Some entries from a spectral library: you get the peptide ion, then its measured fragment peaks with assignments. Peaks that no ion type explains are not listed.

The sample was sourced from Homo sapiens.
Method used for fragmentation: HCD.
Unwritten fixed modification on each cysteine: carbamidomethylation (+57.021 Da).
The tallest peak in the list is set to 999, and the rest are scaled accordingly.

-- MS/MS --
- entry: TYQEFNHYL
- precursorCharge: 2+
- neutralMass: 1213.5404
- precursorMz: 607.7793
m/z (Th)	Abund	assignment
101.071	187	immonium Q
102.055	65	immonium E
110.072	156	immonium H
120.081	256	immonium F
132.102	138	y1
136.076	478	immonium Y
237.123	999	a2
252.108	54	int NH
258.108	72	int QE
265.120	336	b2
277.118	53	int EF
292.129	35	int YQ
295.166	37	y2
301.131	49	int HY
399.178	64	int FNH
415.174	37	int NHY
432.223	110	y3
466.716	54	y7-H2O 2+
528.221	38	int EFNH
529.237	35	y4-NH3
546.268	62	y4
693.335	81	y5
804.366	61	y6-H2O
822.378	145	y6
932.431	113	y7-H2O
933.414	249	y7-NH3
950.441	201	y7
Confidence: 99%

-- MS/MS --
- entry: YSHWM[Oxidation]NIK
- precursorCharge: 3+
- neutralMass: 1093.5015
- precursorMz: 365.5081
m/z (Th)	Abund	assignment
110.072	114	immonium H
129.102	170	y1-H2O
130.086	131	y1-NH3
136.076	999	immonium Y
147.113	166	y1
159.092	47	immonium W
197.104	81	int SH-CO
207.088	26	int SH-H2O
225.098	350	int SH
260.197	36	y2
324.146	14	int HW
334.122	19	int WM[Oxidation]
357.214	21	y3-NH3
370.152	14	b3-H2O
374.240	52	y3
388.161	18	b3
390.712	69	y6-CH4SO 2+
411.177	41	int SHW
422.711	85	y6 2+
434.228	152	y7-CH4SO 2+
448.165	22	int WM[Oxidation]N
457.277	44	y4-CH4SO
466.227	178	y7 2+
521.277	42	y4
558.213	22	int SHWM[Oxidation]
561.249	12	int WM[Oxidation]NI
643.357	145	y5-CH4SO
707.355	145	y5
Confidence: 99%

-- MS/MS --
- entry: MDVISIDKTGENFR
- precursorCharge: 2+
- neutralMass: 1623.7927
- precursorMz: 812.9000
m/z (Th)	Abund	assignment
120.081	67	immonium F
173.129	103	int IS-CO
175.119	187	y1
185.165	108	int VI-CO
187.108	57	int DV-CO
201.124	118	int IS
213.160	74	int VI
215.102	67	int DV
219.080	108	a2
244.093	62	int EN
244.130	66	int DK
247.075	981	b2
282.181	43	int VIS-H2O
300.192	59	int VIS
318.150	104	a3
346.143	876	b3
431.234	46	a4
436.231	141	y3
459.229	74	b4
483.737	52	y8 2+
528.248	100	b5-H2O
540.280	45	y9 2+
546.261	55	b5
565.276	47	y4
583.794	177	y10 2+
622.295	252	y5
640.335	121	y11 2+
689.875	70	y12 2+
705.337	42	y6-H2O
723.344	458	y6
834.418	53	y7-NH3
851.440	620	y7
966.467	684	y8
1079.553	328	y9
1148.567	84	y10-H2O
1166.583	999	y10
1279.668	228	y11
Confidence: 90%

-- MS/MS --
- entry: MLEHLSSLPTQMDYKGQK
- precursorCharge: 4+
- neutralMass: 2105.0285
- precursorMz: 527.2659
m/z (Th)	Abund	assignment
147.113	362	y1
171.113	366	int PT-CO
181.098	178	int PT-H2O
199.108	268	int PT
217.137	632	a2
230.114	274	int TQ
249.099	283	int EH-H2O
251.151	310	int HL
258.145	193	y2-NH3
267.109	409	int EH
292.166	193	int YK
309.155	270	int PTQ-H2O
312.180	332	y5 2+
327.167	286	int PTQ
332.193	761	y3
362.182	171	int LEH-H2O
380.193	582	int LEH
460.289	362	y4
483.240	238	a4
490.733	291	y8-NH3 2+
511.235	426	b4
549.766	220	y9 2+
573.236	243	int PTQMD
589.785	158	y10-NH3 2+
596.326	227	a5
598.292	639	y10 2+
623.352	678	y5
624.319	511	b5
711.353	158	b6
738.380	738	y6
780.371	579	b7-H2O
798.384	403	b7
869.420	999	y7
893.458	163	b8-H2O
997.483	348	y8
1098.530	470	y9
1195.585	156	y10
1196.584	169	y10 13C
Confidence: 99%

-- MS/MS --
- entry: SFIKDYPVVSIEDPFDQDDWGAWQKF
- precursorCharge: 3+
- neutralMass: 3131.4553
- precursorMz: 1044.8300
m/z (Th)	Abund	assignment
217.133	177	int PF-CO
235.107	353	b2
245.129	155	int PF
294.181	809	y2
296.196	142	int PVV
315.145	596	int WQ
358.160	194	int IED
360.155	488	int DPF
404.231	214	y3-H2O
405.213	339	y3-NH3
422.238	149	y3
426.217	419	b7 2+
559.798	149	b10-H2O 2+
573.305	191	b5-H2O
591.313	451	b5
608.319	512	y4
679.362	141	y5
736.378	522	y6
754.382	864	b6
922.458	616	y7
950.507	999	b8
1021.574	149	a9
1037.482	379	y8
1049.569	696	b9
1118.588	485	b10-H2O
1136.595	335	b10
1395.596	167	y11
1465.754	185	a13
1493.750	303	b13
1639.722	673	y13
Confidence: 99%